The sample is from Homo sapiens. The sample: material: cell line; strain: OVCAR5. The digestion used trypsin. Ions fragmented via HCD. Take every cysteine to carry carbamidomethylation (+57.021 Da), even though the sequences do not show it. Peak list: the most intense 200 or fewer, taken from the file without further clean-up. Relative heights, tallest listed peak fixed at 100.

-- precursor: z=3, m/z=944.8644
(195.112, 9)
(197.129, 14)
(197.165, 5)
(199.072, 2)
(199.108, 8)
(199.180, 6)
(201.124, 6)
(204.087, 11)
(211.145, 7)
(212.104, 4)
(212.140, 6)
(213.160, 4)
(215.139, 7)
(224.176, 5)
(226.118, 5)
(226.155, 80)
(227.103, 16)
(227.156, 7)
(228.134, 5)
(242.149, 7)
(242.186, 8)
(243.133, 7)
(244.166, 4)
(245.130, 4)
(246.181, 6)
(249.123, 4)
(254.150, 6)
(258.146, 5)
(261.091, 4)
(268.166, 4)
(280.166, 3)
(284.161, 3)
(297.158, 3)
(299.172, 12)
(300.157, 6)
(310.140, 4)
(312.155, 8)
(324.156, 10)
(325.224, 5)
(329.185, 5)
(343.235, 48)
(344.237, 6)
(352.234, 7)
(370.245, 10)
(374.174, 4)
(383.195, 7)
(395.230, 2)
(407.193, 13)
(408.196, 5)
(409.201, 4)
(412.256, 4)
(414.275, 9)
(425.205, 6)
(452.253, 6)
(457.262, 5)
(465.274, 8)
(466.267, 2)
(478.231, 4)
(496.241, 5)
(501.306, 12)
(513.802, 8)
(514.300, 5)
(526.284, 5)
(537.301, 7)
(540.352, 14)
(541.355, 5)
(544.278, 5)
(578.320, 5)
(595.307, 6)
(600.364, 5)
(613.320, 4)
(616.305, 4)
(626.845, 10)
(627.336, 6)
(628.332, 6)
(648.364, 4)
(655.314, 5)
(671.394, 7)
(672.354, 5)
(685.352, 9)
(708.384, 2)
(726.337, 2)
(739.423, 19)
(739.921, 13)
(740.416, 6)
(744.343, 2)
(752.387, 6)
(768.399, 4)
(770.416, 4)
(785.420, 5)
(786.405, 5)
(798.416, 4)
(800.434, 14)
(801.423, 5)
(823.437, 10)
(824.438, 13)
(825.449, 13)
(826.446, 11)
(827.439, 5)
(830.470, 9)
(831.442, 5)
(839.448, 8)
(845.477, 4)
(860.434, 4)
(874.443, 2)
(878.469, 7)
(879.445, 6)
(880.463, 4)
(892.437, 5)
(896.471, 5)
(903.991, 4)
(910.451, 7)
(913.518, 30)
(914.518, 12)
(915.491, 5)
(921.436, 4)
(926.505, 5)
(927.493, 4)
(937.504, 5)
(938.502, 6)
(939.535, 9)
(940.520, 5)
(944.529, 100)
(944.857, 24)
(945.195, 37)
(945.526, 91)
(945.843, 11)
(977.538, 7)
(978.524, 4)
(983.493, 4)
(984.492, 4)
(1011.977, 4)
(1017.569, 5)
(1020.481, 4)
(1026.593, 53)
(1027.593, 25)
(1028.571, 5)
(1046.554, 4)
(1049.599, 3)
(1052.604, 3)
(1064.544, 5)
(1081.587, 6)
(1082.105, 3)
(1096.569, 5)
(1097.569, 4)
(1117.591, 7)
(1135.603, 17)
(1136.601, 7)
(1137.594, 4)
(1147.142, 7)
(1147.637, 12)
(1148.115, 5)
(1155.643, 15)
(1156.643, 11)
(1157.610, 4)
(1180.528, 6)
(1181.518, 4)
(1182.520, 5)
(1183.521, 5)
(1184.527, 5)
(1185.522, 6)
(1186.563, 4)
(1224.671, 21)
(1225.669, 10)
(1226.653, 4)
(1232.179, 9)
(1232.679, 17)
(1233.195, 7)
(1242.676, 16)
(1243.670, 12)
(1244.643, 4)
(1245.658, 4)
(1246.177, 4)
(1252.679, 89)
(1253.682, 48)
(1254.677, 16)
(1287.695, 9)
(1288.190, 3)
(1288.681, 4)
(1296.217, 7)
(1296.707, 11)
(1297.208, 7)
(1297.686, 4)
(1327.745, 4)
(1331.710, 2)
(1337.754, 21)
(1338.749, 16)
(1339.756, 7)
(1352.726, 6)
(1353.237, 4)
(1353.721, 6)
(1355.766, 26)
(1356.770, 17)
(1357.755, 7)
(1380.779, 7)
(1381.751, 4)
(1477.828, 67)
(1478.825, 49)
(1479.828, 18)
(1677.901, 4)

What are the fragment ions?
197.129 is PV internal; 199.108 is PE-CO internal; 201.124 is SI internal; 211.145 is IP internal; 215.139 is EL-CO internal; 224.176 is b2-H2O; 226.155 is PK internal; 227.103 is PE internal; 242.149 is y5-H2O++; 242.186 is b2; 243.133 is EL internal; 245.130 is IM internal; 246.181 is y2; 258.146 is VSA internal; 261.091 is ME internal; 268.166 is APV internal; 299.172 is LQG internal; 324.156 is PEP internal; 325.224 is y3-H2O; 343.235 is y3; 344.237 is y3 M+1; 352.234 is b3-H2O; 370.245 is b3; 374.174 is IME internal; 412.256 is LQGI internal; 414.275 is y4; 452.253 is PKPE internal; 457.262 is b8++; 465.274 is y9++; 501.306 is y5; 513.802 is b9++; 514.300 is b9++ M+1; 526.284 is PVTEV internal; 540.352 is b5; 541.355 is b5 M+1; 578.320 is b10++; 600.364 is y6; 613.320 is b11-NH3++; 626.845 is y12++; 671.394 is b6; 739.423 is y14++; 739.921 is y14++ M+1; 740.416 is y14++ M+2; 800.434 is b7; 830.470 is y8; 903.991 is b16++; 913.518 is b8; 914.518 is b8 M+1; 1026.593 is b9; 1027.593 is b9 M+1; 1052.604 is b19++; 1081.587 is y20++; 1147.142 is y21++; 1147.637 is y21++ M+1; 1155.643 is b10; 1156.643 is b10 M+1; 1224.671 is b11-H2O; 1225.669 is b11-H2O M+1; 1232.179 is y23++; 1232.679 is y23++ M+1; 1242.676 is b11; 1243.670 is b11 M+1; 1245.658 is b23++; 1252.679 is y12; 1253.682 is y12 M+1; 1254.677 is y12 M+2; 1287.695 is y24-NH3++; 1288.190 is y24-NH3++ M+1; 1288.681 is y24-NH3++ M+2; 1296.217 is y24++; 1296.707 is y24++ M+1; 1297.208 is y24++ M+2; 1337.754 is b12-H2O; 1338.749 is b12-H2O M+1; 1339.756 is b12-H2O M+2; 1352.726 is y25++; 1353.237 is y25++ M+1; 1355.766 is b12; 1356.770 is b12 M+1; 1380.779 is y13; 1477.828 is y14; 1478.825 is y14 M+1; 1479.828 is y14 M+2

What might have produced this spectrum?
KLQGIMELIESIPKPEPVTEVSAPVK
Certainty: 99%

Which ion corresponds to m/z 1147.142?
m/z 1147.142 is y21++: the last 21 residues (MELIESIPKPEPVTEVSAPVK), charge 2+.

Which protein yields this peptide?
Intermembrane lipid transfer protein VPS13A (VPS13A, Q96RL7), residues 781 to 806.